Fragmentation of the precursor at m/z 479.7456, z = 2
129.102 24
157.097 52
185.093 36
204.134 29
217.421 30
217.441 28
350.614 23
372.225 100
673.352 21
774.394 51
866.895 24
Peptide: SPTAETPAGK
Est. probability: 90%
PTMs: none; Theoretical neutral mass: 957.4767 Da; Cleavages seen: 4 of 9; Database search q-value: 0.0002; Peptide ends: one end was not made by the enzyme
Matched peaks: y1-H2O (129.102), a2 (157.097), b2 (185.093), y2 (204.134), y4 (372.225), y7 (673.352), y8 (774.394)

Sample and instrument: Conditions of this sample: material: conidial surface peptides (trypsin shaving); medium: potato dextrose agar. Peptides were generated by digestion with trypsin. Spectrometer: Q Exactive HF.